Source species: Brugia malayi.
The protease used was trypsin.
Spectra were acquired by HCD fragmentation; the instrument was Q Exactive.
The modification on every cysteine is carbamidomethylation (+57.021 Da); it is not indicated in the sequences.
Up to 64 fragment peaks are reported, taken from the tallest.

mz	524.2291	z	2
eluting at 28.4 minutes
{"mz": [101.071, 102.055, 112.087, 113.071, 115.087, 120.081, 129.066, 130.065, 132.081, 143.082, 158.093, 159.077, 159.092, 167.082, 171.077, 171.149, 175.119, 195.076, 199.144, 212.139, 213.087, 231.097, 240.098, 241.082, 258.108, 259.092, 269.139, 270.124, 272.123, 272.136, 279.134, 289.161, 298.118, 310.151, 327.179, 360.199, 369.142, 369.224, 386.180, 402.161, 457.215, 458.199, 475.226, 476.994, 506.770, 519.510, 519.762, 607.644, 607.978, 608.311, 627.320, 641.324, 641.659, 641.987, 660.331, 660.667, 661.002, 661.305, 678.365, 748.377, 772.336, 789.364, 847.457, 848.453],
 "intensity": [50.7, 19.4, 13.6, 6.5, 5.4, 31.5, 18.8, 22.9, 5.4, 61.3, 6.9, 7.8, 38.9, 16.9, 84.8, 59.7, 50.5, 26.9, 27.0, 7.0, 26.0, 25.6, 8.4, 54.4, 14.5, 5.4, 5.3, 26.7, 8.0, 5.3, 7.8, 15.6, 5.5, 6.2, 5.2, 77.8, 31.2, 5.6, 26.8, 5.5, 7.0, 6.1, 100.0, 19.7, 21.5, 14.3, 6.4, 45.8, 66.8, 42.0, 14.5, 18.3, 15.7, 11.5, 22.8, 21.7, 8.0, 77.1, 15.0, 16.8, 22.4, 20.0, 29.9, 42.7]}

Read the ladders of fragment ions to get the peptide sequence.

The neutral mass is 1046.444 Da for the 2+ precursor at m/z 524.2291.

The y ions, taken from the C-terminus, build up from water plus a proton (19.018):
y1 175.119: +156.101 = R
y2 289.161: +114.042 = N
y3 360.199: +71.038 = A
y4 475.226: +115.027 = D
y5 661.305: +186.079 = W
y6 789.364: +128.059 = Q
Step from the final y ion to the whole peptide (MH+): 258.09 = maybe E + E

Sequence with mass gaps: [258.09 Da]QWDANR.

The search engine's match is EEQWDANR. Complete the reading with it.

258.09 = EE (calculated 258.085)
The whole peptide comes to 1046.442 Da, against 1046.444 measured.

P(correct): 99%
Identified fragments: 101.071 is immonium Q, 102.055 is a1, 112.087 is immonium R-NH3, 158.093 is y1-NH3, 159.092 is immonium W, 175.119 is y1, 231.097 is a2, 241.082 is b2-H2O, 259.092 is b2, 272.136 is y2-NH3, 289.161 is y2, 360.199 is y3, 369.142 is b3-H2O, 386.180 is y6-H2O++, 457.215 is y4-H2O, 458.199 is y4-NH3, 475.226 is y4, 661.305 is y5, 772.336 is y6-NH3, 789.364 is y6